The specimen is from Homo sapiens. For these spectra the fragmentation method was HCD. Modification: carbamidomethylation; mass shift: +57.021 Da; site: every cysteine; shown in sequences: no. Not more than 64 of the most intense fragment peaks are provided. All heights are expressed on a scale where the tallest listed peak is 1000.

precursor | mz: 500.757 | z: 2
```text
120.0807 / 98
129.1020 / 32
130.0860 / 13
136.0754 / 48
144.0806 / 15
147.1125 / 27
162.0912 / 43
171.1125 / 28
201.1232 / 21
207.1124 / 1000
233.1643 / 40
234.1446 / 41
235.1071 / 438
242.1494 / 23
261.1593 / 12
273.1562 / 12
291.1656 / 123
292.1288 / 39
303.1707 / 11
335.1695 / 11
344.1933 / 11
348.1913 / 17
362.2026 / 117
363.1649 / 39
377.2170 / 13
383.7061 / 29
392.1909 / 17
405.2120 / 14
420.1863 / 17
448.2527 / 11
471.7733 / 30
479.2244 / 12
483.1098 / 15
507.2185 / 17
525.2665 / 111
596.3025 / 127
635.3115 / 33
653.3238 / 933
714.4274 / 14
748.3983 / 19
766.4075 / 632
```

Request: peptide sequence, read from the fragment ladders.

Neutral mass 999.499 Da (precursor m/z 500.757, 2+).

y ladder from the C-terminus, baseline water + proton = 19.018:
y1 147.1125: +128.0947 = K
y2 234.1446: +87.0321 = S
y3 291.1656: +57.0210 = G
y4 362.2026: +71.0370 = A
y5 525.2665: +163.0639 = Y
y6 596.3025: +71.0360 = A
y7 653.3238: +57.0213 = G
y8 766.4075: +113.0837 = L/I
Whole peptide (MH+) minus the last y ion: 234.10 = perhaps A + Y, or F + S, or H + P (order unknown)

b ladder, starting at 1.007 for a proton, read from the N-terminus:
b2 235.1071: +234.0998 = perhaps A + Y, or F + S, or H + P (order unknown)
b3 348.1913: +113.0842 = L/I
b4 405.2120: +57.0207 = G

That gives [234.0998]LGAYAGSK; these steps do not settle the rest. Each L may be isoleucine.

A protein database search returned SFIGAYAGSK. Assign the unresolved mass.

The gap of 234.0998 is SF, calculated 234.100.
Total: 999.503 Da calculated, 999.499 Da from the precursor.

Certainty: 99%
Ions assigned: 120.0807 imm. F; 129.1020 y1-H2O; 130.0860 y1-NH3; 136.0754 imm. Y; 147.1125 y1; 171.1125 internal-IG; 207.1124 a2; 233.1643 internal-FI-CO; 234.1446 y2; 235.1071 b2; 242.1494 internal-IGA; 261.1593 internal-FI; 273.1562 y3-H2O; 291.1656 y3; 292.1288 internal-GAY; 344.1933 y4-H2O; 348.1913 b3; 362.2026 y4; 363.1649 internal-GAYA; 377.2170 a4; 383.7061 y8 2+; 405.2120 b4; 525.2665 y5; 596.3025 y6; 635.3115 y7-H2O; 653.3238 y7; 748.3983 y8-H2O; 766.4075 y8